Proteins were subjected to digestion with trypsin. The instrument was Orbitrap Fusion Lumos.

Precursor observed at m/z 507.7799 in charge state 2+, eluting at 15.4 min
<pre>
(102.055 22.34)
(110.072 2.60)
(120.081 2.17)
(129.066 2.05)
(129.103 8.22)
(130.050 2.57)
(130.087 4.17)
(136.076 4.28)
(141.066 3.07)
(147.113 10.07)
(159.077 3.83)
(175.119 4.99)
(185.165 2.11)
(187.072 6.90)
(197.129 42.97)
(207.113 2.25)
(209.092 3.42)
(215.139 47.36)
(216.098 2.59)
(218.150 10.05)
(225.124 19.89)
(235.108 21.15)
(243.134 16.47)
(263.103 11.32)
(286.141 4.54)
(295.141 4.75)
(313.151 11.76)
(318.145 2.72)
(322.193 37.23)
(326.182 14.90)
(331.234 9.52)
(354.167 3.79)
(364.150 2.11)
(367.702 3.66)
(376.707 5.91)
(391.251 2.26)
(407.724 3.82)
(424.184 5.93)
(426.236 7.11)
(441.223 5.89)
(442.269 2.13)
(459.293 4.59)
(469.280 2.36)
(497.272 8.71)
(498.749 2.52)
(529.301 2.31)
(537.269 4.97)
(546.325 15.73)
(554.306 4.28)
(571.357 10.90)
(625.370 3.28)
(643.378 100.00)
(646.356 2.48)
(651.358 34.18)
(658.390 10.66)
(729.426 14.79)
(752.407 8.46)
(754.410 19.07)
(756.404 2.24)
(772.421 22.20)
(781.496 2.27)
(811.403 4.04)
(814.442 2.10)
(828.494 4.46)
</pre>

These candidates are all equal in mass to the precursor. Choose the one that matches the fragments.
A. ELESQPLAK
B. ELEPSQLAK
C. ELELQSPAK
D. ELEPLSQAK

(B)
b and y ions with a match: 7 for A, 9 for B, 6 for C and 7 for D.

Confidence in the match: highly likely, 90%
Explained peaks:
mz,ion
147.113,y1 +K
218.150,y2 +A
331.234,y3 +L
459.293,y4 +Q
546.325,y5 +S
643.378,y6 +P
322.193,y6++
772.421,y7 +E
243.134,b2 +EL
129.103,y1-H2O
130.087,y1-NH3
442.269,y4-NH3
529.301,y5-NH3
625.370,y6-H2O
754.410,y7-H2O
225.124,b2-H2O
354.167,b3-H2O
102.055,a1
215.139,a2
216.098,int. SQ
295.141,int. PSQ-H2O
313.151,int. PSQ
426.236,int. PSQL
497.272,int. PSQLA
Likely interfering peptide: DFTPLHER (2+), giving y1 175.119, b2 263.103, b3 364.150, y3 441.223, y4 554.306, y5 651.358, y6 752.407